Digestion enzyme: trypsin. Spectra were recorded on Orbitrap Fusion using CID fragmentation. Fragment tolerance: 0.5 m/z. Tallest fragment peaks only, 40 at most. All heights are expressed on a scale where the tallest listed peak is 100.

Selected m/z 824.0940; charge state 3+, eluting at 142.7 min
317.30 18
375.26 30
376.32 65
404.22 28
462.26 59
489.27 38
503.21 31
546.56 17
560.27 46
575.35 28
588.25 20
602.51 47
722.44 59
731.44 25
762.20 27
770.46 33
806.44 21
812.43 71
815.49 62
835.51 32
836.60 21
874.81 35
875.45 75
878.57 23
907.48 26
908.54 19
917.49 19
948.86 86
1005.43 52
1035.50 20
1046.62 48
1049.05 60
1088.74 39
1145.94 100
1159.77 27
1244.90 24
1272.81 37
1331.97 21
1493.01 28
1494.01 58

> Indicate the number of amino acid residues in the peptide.
A total of 21 residues.

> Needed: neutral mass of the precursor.
The value is 2469.260 Da, the product of (m/z − 1.00728) and 3.

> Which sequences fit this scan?
[TMT6plex]-ASTVDGFQGGEEDIIFLSTVR - 99%

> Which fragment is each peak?
375.26 -> y3+; 462.26 -> y4+; 575.35 -> y5+; 722.44 -> y6+; 835.51 -> y7+; 489.27 -> b3+; 907.48 -> b7+; 1035.50 -> b8+; 762.20 -> b13++; 874.81 -> b15++; 948.86 -> b16++; 1005.43 -> b17++; 1046.62 -> y9-NH3+; 836.60 -> y7+ M+1; 908.54 -> b7+ M+1

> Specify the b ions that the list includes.
b3, b7, b8, b13, b15, b16 and b17.

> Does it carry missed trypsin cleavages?
It has none.

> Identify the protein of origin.
P-loop nucleoside triphosphate hydrolase superfamily protein (PAPYR_2633, A0ABQ8UPS1), residues 750 to 770.